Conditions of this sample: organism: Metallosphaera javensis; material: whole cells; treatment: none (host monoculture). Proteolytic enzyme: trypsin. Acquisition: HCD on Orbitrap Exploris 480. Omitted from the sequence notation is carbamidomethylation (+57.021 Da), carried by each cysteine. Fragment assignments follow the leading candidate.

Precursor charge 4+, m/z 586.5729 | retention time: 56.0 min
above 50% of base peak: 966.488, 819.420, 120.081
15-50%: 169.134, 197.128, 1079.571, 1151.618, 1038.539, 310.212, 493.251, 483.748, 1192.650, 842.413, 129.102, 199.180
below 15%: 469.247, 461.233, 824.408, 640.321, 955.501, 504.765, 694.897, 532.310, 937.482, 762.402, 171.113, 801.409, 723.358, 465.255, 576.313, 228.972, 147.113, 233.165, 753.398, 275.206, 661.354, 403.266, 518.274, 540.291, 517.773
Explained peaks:
966.488,y8
819.420,y7
120.081,imm(F)
169.134,int. PV-CO
197.128,int. PV
1079.571,y9
1151.618,b11
310.212,int. PVL
493.251,b5
483.748,y8²⁺
1192.650,y10
129.102,y1-H2O
469.247,b9-H2O²⁺
955.501,b9
694.897,y12²⁺
532.310,y4
937.482,b9-H2O
762.402,y6
171.113,b2
801.409,y7-H2O
465.255,a5
576.313,b11²⁺
147.113,y1
753.398,b7
275.206,y2
661.354,y5
403.266,y3
518.274,b10-H2O²⁺ iso1
540.291,y9²⁺
517.773,b10-H2O²⁺
Best candidate: IGANHLFTTPVLIFGTEEQKK
Confidence in the match: confident, 99%
Other possibilities: -
Elemental formula: C108H171N27O31; Calculated mass: 2342.2634 Da; Backbone bonds with an ion: 14 of 20; Measured neutral mass: 2342.262 Da; Residues whose order the peaks leave open: I1-G2, A3-H5, L6-F7, P10-V11